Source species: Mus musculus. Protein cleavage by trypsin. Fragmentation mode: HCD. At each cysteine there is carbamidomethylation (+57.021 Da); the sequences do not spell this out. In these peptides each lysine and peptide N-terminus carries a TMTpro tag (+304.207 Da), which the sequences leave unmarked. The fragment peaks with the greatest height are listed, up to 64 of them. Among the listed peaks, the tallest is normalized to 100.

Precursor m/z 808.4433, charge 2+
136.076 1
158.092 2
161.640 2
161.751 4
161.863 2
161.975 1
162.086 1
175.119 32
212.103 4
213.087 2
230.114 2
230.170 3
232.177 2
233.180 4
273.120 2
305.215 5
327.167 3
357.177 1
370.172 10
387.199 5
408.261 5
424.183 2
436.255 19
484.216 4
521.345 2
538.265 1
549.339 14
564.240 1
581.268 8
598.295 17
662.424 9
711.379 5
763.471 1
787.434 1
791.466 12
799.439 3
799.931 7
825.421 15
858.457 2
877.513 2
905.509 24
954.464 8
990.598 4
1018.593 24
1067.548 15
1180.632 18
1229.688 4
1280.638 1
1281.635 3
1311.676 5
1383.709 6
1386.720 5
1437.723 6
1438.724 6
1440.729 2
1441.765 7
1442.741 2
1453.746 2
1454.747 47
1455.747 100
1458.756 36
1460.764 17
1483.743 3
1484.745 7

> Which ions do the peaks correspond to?
y1 = 175.119 | b5 = 905.509 | b6 = 1018.593 | b1 = 436.255 | y10 = 1180.632 | y5 = 598.295 | y9 = 1067.548 | y7 = 825.421 | b2 = 549.339 | b4 = 791.466 | y3-NH3 = 370.172 | b3 = 662.424 | y8 = 954.464 | y5-NH3 = 581.268 | b10 = 1441.765 | p-NH3^2 = 799.931 | y3 = 387.199 | a1 = 408.261 | whole tag = 305.215 | y6 = 711.379 | y4-NH3 = 484.216 | a6 = 990.598 | int PN = 212.103 | b8 = 1229.688 | p-H2O^2 = 799.439 | y1-NH3 = 158.092 | a5 = 877.513 | int PNPD = 424.183 | a2 = 521.345 | int PD = 213.087 | y2-NH3 = 273.120 | a4 = 763.471 | int LEN = 357.177

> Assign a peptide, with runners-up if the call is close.
MILENIPNPDR
ID confidence: firm